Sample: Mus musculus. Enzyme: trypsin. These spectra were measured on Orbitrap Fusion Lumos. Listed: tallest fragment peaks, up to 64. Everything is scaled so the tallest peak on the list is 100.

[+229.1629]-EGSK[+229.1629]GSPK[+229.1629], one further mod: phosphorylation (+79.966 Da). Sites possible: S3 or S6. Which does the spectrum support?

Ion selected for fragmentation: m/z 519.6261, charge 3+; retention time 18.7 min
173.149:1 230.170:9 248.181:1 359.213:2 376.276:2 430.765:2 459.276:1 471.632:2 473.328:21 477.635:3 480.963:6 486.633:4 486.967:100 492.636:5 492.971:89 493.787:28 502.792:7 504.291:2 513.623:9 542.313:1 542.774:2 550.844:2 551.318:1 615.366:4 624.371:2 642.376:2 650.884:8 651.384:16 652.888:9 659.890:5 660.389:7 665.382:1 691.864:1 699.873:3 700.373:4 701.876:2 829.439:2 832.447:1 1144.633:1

The answer is S6, corresponding to [+229.1629]-EGSK[+229.1629]GS[+79.9663]PK[+229.1629]. When tested against b4(2+) at 430.765 and b5(2+) at 459.276, the placement at S6 holds and the placement at S3 does not.

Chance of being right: 99%
What each peak is: 230.170 [tag ion] | 359.213 [b1] | 376.276 [y1] | 430.765 [b4(2+)] | 459.276 [b5(2+)] | 473.328 [y2] | 486.967 [prec-98(3+)] | 493.787 [b6-98(2+)] | 513.623 [prec-18(3+)] | 542.313 [b7-98(2+)] | 542.774 [b6(2+)] | 550.844 [y7-98(2+)]